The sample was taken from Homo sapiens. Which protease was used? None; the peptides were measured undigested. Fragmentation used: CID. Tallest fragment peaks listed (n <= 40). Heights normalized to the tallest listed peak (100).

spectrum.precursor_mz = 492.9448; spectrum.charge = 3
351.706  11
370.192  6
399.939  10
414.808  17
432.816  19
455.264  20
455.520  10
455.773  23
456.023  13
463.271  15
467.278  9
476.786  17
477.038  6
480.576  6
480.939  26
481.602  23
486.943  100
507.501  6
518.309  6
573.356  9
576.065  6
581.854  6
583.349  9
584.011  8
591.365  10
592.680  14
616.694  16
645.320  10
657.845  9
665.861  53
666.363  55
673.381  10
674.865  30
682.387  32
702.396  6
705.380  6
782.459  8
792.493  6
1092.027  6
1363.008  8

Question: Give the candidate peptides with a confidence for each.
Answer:
* [+42.0106]-ASNKTTLQKMGKK (0.99)

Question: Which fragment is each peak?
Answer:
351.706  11 y6-17^2
370.192  6 n/a
399.939  10 n/a
414.808  17 n/a
432.816  19 n/a
455.264  20 y12^3
455.520  10 n/a
455.773  23 n/a
456.023  13 n/a
463.271  15 y4
467.278  9 y8^2
476.786  17 n/a
477.038  6 n/a
480.576  6 n/a
480.939  26 n/a
481.602  23 n/a
486.943  100 p-18^3
507.501  6 n/a
518.309  6 n/a
573.356  9 n/a
576.065  6 n/a
581.854  6 y10^2
583.349  9 n/a
584.011  8 n/a
591.365  10 y5
592.680  14 n/a
616.694  16 n/a
645.320  10 b6
657.845  9 n/a
665.861  53 b12^2
666.363  55 b12^2 isotope
673.381  10 y12-18^2
674.865  30 n/a
682.387  32 y12^2
702.396  6 y6-17
705.380  6 n/a
782.459  8 n/a
792.493  6 n/a
1092.027  6 n/a
1363.008  8 n/a